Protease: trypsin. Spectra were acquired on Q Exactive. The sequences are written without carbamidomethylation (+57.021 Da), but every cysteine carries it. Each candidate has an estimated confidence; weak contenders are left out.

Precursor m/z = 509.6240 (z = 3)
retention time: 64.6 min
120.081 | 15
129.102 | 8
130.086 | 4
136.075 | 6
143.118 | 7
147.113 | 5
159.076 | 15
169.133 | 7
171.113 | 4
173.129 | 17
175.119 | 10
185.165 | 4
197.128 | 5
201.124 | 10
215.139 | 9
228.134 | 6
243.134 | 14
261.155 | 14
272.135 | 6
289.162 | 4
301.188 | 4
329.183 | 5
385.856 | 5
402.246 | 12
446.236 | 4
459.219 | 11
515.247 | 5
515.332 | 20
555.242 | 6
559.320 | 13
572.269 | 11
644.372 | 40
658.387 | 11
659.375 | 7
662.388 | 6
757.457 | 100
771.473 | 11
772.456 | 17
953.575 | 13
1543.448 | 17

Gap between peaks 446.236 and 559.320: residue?
Subtraction gives 113.084, which matches the residue mass of leucine or isoleucine (L/I) (113.084).

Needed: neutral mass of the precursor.
A neutral mass of 1525.850 Da follows from (m/z − 1.00728) × 3.

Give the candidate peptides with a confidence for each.
SLEANIQLVLNNAK
Reliability: 0.98

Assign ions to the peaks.
129.10 y1-H2O
130.09 y1-NH3
147.11 y1
173.13 a2
201.12 b2
446.24 y4
515.25 b5
559.32 y5
658.39 y6
771.47 y7
Looks chimeric with: SAAVENPVIEILNR, charge 3, m/z 508.95; its peaks: b2 159.08, y1 175.12, y2 289.16, b4 329.18, y3 402.25, y4 515.33, b6 572.27, y5 644.37, y6 757.46, y8 953.58